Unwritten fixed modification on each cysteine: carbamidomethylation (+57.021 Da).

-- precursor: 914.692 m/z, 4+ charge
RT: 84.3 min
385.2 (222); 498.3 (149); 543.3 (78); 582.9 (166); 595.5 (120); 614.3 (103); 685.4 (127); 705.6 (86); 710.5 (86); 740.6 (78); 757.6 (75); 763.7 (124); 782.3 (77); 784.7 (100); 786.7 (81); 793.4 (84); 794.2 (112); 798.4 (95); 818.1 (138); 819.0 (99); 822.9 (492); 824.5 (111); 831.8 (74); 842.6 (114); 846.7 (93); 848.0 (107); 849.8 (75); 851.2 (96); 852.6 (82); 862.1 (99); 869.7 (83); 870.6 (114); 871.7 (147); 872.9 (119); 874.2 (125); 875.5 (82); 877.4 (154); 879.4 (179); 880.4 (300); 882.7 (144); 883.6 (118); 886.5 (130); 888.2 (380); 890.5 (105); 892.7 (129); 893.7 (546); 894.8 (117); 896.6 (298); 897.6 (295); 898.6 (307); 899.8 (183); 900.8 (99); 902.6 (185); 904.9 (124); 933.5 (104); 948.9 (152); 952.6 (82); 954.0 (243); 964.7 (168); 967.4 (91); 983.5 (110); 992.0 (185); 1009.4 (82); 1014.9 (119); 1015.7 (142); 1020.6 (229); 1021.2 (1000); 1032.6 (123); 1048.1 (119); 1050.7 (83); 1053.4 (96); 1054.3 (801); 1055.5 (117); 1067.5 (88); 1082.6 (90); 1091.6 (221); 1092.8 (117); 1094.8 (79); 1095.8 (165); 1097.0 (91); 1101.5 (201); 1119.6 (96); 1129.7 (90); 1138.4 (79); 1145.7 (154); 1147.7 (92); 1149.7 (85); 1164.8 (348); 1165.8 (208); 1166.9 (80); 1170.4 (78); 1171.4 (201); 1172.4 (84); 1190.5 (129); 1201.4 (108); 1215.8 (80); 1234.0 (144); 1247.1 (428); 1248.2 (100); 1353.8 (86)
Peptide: CQ[Ammonia-loss]ILVSDIDYKHPLHEWTCLPDQNDVIHAR, probability 70% or anything else, probability 30%
Neutral mass: 3654.739 Da
Labelled peaks: 385.2 b3; 498.3 b4; 595.5 y5; 710.5 y6; 740.6 b18^3; 782.3 b7-17; 822.9 y20^3; 824.5 y7; 831.8 b20^3; 952.6 y8; 1021.2 b25^3; 1054.3 b26^3; 1067.5 y9; 1164.8 y10; 1165.8 y10 M+1; 1190.5 b10

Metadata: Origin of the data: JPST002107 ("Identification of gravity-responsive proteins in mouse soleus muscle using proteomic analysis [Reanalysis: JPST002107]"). Sample organism: Mus musculus. Digestion: trypsin. Spectrometer: LTQ Orbitrap Elite. Fragments were measured at unit resolution, so match them within 0.5 m/z.